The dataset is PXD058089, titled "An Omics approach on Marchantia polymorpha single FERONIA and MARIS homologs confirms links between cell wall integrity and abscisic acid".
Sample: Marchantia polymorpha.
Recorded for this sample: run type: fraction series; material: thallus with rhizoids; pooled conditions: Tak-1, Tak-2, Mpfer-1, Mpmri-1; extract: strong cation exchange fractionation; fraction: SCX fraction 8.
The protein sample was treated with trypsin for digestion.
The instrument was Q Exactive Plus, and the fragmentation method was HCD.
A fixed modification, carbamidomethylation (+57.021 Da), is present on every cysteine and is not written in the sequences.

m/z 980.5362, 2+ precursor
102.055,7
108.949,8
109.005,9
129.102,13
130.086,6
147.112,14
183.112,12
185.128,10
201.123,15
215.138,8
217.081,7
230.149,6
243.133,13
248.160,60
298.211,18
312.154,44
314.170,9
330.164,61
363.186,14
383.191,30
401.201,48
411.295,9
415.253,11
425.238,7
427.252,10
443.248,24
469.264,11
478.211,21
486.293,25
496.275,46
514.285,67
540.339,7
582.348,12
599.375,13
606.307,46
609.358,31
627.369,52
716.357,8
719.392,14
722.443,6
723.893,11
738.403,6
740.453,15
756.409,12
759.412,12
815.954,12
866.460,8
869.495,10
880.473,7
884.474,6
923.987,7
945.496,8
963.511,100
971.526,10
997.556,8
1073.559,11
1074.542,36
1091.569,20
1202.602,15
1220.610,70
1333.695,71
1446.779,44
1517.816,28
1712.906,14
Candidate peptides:
1) LSELALLEQPFIKDDTK (very strong)
Modified residues: none
Elemental formula: C89H146N20O29
Bond coverage: 16 of 16
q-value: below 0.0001
Source protein: Elongation factor Ts, mitochondrial (EFTS, A0A176WAV9)
Location: 1390-1406
Taxon: Marchantia polymorpha
Order not shown by the fragments: none
Peak identities:
imm E	102.055
y1-H2O	129.102
y1-NH3	130.086
y1	147.112
b2-H2O	183.112
LA internal	185.128
b2	201.123
EL-CO internal	215.138
SE internal	217.081
y2-H2O	230.149
EL internal	243.133
y2	248.160
LAL internal	298.211
b3-H2O	312.154
ELA internal	314.170
b3	330.164
y3	363.186
SELA internal	401.201
LALL internal	411.295
a4	415.253
b4-H2O	425.238
ELAL internal	427.252
b4	443.248
y4	478.211
a5	486.293
b5-H2O	496.275
b5	514.285
a6	599.375
y5	606.307
b6-H2O	609.358
b6	627.369
PFIKDD internal	716.357
y6	719.392
b7-H2O	722.443
y12++	723.893
b7	740.453
y13++	759.412
y14++	815.954
y7	866.460
b8	869.495
y15++	880.473
y16++	923.987
y8-H2O	945.496
y8	963.511
parent-H2O++	971.526
b9	997.556
y9-H2O	1073.559
y9-NH3	1074.542
y9	1091.569
y10-H2O	1202.602
y10	1220.610
y11	1333.695
y12	1446.779
y13	1517.816
b15	1712.906